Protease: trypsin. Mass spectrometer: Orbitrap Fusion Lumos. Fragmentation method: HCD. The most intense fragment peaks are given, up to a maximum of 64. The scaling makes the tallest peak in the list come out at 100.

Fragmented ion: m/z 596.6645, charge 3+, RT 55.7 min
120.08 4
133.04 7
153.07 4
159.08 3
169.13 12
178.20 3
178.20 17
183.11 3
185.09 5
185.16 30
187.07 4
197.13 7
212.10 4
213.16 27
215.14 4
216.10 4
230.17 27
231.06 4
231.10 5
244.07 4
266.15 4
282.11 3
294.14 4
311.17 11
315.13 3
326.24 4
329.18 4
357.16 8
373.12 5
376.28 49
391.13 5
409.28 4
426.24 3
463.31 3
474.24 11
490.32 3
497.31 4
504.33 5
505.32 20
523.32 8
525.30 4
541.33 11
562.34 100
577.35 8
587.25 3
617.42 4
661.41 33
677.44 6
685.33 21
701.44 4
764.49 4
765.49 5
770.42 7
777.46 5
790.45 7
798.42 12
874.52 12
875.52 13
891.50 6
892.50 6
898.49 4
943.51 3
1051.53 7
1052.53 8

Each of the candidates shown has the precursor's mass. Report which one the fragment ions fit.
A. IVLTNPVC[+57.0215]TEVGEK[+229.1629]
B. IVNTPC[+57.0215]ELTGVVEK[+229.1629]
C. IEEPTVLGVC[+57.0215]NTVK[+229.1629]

(A)

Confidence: 99%
Explained peaks: y(1)+ at 376.28 | y(2)+ at 505.32 | y(3)+ at 562.34 | y(4)+ at 661.41 | y(5)+ at 790.45 | y(6)+ at 891.50 | y(7)+ at 1051.53 | b(2)+ at 213.16 | b(3)+ at 326.24 | b(5)+ at 541.33 | b(4)-H2O+ at 409.28 | b(5)-H2O+ at 523.32 | a(2)+ at 185.16 | internal GE-CO at 159.08 | internal PV-CO at 169.13 | internal GE at 187.07 | internal PV at 197.13 | internal NP at 212.10 | internal LT at 215.14 | internal TN at 216.10 | internal TE at 231.10 | internal NPV at 311.17 | internal LTN at 329.18 | internal PVC[+57.0215] at 357.16 | internal C[+57.0215]TE-H2O at 373.12 | internal C[+57.0215]TE at 391.13 | internal LTNP at 426.24 | internal PVC[+57.0215]TE at 587.25 | Imm-C(cam) at 133.04 | intact tag at 230.17 | y(6)+ 13C at 892.50 | y(7)+ 13C at 1052.53